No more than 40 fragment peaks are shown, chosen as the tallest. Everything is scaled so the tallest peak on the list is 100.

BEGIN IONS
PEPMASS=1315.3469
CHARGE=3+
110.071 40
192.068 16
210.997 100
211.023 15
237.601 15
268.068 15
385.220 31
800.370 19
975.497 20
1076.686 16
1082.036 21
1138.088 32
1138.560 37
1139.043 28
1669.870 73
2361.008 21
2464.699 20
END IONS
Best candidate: IGRPSELQTSGGGSDANVIAGHGIPTVNLAVGYEQIHTK
Reliability: 60%
Other candidates: none of these, 40%
Precursor neutral mass: 3943.019 Da
Peak labels:
1669.870 y15
110.071 Imm-H
1138.088 b24²⁺
385.220 y3
975.497 y8

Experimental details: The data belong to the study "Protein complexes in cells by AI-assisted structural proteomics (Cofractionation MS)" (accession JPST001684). The sample analysed here came from Bacillus subtilis subsp. subtilis str. 168. The sample: strain: 168. The peptides come from proteins digested with trypsin. The mass spectrometer was Q Exactive.